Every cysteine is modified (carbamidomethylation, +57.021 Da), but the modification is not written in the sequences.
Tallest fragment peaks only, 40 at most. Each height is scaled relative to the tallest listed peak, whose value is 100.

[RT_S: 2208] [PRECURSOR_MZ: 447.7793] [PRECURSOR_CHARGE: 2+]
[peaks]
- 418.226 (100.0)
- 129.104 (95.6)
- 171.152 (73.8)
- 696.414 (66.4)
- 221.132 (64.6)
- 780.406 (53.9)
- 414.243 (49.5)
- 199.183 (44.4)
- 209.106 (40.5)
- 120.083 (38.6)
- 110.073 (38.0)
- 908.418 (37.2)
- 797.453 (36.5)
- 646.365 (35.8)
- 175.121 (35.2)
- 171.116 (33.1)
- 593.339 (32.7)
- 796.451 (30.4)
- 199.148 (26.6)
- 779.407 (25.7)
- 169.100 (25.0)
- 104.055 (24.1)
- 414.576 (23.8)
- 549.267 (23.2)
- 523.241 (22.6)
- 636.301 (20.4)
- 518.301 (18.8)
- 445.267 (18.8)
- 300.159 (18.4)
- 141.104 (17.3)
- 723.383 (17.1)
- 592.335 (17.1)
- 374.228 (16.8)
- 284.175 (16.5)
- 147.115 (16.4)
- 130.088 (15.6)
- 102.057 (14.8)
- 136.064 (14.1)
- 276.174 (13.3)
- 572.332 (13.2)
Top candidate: VVALDLHK
P(correct): 0.90
Mods: none; Formula: C41H71N11O11; Mass error: +11.8 ppm; From protein: 16S rRNA (cytosine(967)-C(5))-methyltransferase (rsmB, A0AAW9JV06); Taxon: Carnobacterium maltaromaticum; Measured neutral mass: 893.544 Da; Order not shown by the fragments: A3-L6
Annotation:
y1	147.115
y2	284.175
y6	696.414
b2	199.148
y1-NH3	130.088
a2	171.152
immonium H	110.073

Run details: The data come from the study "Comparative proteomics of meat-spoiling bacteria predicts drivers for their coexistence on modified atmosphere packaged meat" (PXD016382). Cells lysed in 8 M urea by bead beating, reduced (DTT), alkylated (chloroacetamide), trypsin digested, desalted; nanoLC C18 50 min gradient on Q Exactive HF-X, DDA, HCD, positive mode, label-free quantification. Sample details: material: bacterial cells; medium: meat simulation medium; time: exponential growth phase. Digestion of the proteins employed trypsin. The mass spectrometer used was Q Exactive HF-X, with HCD as the fragmentation method.